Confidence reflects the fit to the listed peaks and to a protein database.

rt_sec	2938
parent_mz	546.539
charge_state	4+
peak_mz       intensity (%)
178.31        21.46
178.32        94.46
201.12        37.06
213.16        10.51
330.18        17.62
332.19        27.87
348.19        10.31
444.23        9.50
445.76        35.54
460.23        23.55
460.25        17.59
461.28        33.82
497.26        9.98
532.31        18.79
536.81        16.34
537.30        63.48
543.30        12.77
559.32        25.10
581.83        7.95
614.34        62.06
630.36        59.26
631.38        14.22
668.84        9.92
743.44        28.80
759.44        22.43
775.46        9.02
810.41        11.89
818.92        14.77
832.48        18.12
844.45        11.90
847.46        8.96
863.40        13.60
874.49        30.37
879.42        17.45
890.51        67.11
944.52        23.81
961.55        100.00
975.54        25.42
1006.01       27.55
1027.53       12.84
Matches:
1. RHGEAIGQGDALNDVVLHPGK [high, 90%]
Elemental formula: C93H151N31O30
Calculated mass: 2182.1243 Da
Bonds covered: 5 of 20
Precursor neutral mass: 2182.127 Da
Peak labels: 497.26 c_4, 537.30 y_10-H2O²⁺, 581.83 y_11²⁺, 668.84 c_13²⁺, 844.45 z_17²⁺, 847.46 y_8-NH3, 1006.01 z_20²⁺, 1027.53 c_20²⁺
Probably mixed in: VTFIAVQGQK (2+), giving 201.12 b_2, 332.19 y_3, 348.19 b_3, 460.25 y_4, 461.28 b_4, 532.31 b_5, 559.32 y_5, 630.36 y_6, 631.38 b_6, 743.44 y_7, 759.44 b_7, 890.51 y_8, 944.52 b_9

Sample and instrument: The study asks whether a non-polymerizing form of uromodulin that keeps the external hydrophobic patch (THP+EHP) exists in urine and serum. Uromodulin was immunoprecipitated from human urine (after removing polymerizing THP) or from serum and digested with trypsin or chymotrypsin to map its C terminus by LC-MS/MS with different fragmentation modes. Experimental condition: organism: Homo sapiens; method: Orbitrap Fusion Lumos, trypsin digest, EThcD. Proteins were subjected to digestion with trypsin. Fragmentation by EThcD.